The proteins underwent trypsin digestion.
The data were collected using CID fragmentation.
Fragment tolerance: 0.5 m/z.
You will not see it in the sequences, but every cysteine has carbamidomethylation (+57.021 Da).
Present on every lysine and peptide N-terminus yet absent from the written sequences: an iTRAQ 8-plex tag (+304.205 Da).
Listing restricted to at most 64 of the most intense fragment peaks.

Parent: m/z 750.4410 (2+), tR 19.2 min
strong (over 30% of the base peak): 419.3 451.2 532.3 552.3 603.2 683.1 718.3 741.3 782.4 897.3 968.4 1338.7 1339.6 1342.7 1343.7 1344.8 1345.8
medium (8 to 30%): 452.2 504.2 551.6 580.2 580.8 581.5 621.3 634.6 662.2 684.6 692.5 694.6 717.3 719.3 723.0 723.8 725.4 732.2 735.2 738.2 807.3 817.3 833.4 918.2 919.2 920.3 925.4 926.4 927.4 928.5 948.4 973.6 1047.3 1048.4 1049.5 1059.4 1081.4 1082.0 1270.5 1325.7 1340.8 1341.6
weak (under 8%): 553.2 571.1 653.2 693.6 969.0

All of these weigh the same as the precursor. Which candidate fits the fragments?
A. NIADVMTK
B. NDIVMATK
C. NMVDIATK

Final answer: A, NIADVMTK. The counts of b and y ions that match are 14 for A, 6 for B and 6 for C.

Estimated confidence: 0.99
Fragment matches: y1 at 451.2, y2 at 552.3, y3 at 683.1, y4 at 782.4, y5 at 897.3, y6 at 968.4, y7 at 1081.4, b1 at 419.3, b2 at 532.3, b3 at 603.2, b4 at 718.3, b5 at 817.3, b6 at 948.4, a2 at 504.2, p-H2O(2+) at 741.3, y1 isotope at 452.2, y2 isotope at 553.2, b4 isotope at 719.3